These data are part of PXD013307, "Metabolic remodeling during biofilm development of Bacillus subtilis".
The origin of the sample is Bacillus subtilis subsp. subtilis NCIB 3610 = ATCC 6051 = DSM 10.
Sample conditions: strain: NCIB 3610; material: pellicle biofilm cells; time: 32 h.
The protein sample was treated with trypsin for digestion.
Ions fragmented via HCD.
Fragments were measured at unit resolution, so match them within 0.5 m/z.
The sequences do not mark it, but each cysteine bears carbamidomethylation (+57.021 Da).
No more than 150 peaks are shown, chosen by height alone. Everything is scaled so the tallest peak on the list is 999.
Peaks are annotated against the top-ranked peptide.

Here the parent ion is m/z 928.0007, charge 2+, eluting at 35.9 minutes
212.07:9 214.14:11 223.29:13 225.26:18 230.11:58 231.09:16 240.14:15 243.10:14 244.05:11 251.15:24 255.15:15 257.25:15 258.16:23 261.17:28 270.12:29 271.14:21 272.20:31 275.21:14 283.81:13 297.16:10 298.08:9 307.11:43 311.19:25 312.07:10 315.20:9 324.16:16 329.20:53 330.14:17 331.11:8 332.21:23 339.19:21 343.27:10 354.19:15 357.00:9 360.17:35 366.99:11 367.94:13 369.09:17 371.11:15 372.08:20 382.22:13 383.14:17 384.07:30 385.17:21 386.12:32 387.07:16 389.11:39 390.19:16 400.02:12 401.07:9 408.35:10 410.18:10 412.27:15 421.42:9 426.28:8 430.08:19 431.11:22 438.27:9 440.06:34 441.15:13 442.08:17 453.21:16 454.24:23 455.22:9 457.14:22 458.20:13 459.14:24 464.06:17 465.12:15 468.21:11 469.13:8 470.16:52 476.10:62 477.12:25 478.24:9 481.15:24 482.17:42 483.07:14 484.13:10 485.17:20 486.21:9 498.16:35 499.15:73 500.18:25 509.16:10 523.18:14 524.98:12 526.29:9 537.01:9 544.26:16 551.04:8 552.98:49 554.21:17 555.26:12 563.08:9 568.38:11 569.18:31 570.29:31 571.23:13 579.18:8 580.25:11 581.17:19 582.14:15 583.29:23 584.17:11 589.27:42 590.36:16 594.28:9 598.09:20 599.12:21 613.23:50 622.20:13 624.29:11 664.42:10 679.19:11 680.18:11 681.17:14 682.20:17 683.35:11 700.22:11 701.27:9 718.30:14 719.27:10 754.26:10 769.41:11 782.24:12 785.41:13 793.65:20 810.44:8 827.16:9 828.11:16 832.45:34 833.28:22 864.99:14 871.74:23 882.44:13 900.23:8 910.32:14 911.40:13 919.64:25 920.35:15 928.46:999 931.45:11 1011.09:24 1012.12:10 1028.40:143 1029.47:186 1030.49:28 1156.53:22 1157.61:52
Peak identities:
mz,ion
270.12,b3+
275.21,y2+
332.21,y3+
371.11,y4-H2O+
372.08,y4-NH3+
384.07,b4+
389.11,y4+
459.14,y5-NH3+
476.10,y5+
477.12,y5+ M+1
481.15,b5-H2O+
482.17,b5-NH3+
483.07,b5-NH3+ M+1
499.15,b5+
500.18,b5+ M+1
580.25,b6-H2O+
581.17,b6-NH3+
589.27,y6+
590.36,y6+ M+1
598.09,b6+
681.17,b7-H2O+
682.20,b7-NH3+
700.22,y7-H2O+
718.30,y7+
832.45,y8+
833.28,y8+ M+1
931.45,y9+
1028.40,y10+
1156.53,y11+
Rank 1: LGVNDVTKPVNELSGGQK, very high
PTMs: none
Monoisotopic mass: 1853.9847 Da
Matched intensity: 21%
Protein: Uncharacterized ABC transporter ATP-binding protein YfmR (yfmR, O06476)
Protein positions: 147-164
Species: Bacillus subtilis
Precursor neutral mass: 1853.987 Da